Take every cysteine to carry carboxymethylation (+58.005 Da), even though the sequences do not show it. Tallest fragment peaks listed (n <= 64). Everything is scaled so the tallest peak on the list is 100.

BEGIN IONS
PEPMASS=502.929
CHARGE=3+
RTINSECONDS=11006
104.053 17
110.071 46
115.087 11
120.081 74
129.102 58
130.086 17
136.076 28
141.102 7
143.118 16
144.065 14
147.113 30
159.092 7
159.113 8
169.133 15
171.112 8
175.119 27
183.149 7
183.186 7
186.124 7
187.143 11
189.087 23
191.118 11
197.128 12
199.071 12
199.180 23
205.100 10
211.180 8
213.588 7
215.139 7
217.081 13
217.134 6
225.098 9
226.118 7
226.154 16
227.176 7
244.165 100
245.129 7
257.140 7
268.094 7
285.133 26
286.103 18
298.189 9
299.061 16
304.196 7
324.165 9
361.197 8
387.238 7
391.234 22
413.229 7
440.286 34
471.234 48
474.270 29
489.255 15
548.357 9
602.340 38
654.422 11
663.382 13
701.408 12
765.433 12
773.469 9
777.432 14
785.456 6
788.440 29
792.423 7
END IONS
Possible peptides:
1. HSVFPFESGKPFK, probability 0.95
PTMs: none | Intensity explained: 30% | Bond coverage: 7 of 12 | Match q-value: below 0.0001 | Species: Callithrix jacchus
Identified fragments:
y1	147.113
y3	391.234
y6	663.382
y7	792.423
b2	225.098
b3	324.165
b4	471.234
y1-H2O	129.102
y1-NH3	130.086
immonium H	110.071
immonium F	120.081
Likely also present: DTSVLQWR/2 at m/z 502.76, with y1 175.119, b2 217.081, y2 361.197, y3 489.255, y4 602.340, y5 701.408, y6 788.440

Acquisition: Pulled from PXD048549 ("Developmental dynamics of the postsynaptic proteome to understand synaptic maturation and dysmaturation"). Species listed for the study: Callithrix jacchus and Mus musculus. The sample: health: normal; time: adult; extract: postsynaptic density fraction. Digest: trypsin. The mass spectrometer used was Q Exactive HF-X, with HCD as the fragmentation method.